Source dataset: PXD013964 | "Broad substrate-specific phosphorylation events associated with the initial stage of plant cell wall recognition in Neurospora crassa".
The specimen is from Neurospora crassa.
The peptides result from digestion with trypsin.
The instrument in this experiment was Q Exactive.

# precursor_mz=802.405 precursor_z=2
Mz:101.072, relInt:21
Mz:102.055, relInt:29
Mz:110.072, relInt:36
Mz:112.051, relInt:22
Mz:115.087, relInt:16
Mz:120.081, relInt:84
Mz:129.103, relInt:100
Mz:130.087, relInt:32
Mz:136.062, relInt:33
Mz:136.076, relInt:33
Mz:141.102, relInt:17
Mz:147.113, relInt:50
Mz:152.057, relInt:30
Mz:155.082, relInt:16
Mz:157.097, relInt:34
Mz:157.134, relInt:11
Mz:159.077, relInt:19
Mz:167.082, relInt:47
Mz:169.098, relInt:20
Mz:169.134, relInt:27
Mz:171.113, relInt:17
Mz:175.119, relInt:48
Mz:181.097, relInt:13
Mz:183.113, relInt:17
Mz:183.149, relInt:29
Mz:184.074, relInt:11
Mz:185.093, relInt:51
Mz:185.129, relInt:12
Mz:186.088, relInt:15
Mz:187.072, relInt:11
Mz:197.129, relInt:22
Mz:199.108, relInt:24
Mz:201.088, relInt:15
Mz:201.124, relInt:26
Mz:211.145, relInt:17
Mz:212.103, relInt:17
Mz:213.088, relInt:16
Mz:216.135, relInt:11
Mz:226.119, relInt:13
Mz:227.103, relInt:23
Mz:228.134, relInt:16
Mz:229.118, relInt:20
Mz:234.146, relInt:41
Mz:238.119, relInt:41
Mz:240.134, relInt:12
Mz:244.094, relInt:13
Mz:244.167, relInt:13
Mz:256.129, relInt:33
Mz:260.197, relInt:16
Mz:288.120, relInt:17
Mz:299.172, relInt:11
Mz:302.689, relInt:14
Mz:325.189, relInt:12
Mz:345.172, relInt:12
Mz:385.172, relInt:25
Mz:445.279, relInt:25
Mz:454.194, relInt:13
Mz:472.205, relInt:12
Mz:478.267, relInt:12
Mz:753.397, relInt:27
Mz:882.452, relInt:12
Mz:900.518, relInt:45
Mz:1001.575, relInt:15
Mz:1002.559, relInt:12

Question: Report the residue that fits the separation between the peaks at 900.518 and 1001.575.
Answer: With a residue mass of 101.048, threonine (T) matches the gap of 101.057.

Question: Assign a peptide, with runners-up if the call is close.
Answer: PSAESMTPSSALGQLK
Assignment confidence: 99%

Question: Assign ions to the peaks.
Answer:
101.072 immonium Q
102.055 immonium E
129.103 y1-H2O
130.087 y1-NH3
147.113 y1
157.097 a2
167.082 b2-H2O
185.093 b2
228.134 a3
238.119 b3-H2O
256.129 b3
260.197 y2
288.120 int(SAE)
299.172 int(LGQ)
385.172 b4
445.279 y4
454.194 b5-H2O
472.205 b5
900.518 y9
1001.575 y10

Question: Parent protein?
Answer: Ergothioneine biosynthesis protein 1 (egt-1, Q7RX33), residues 2 to 17.

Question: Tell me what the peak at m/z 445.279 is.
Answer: Assignment for m/z 445.279: y4, i.e. the last 4 residues (GQLK), charge 1+.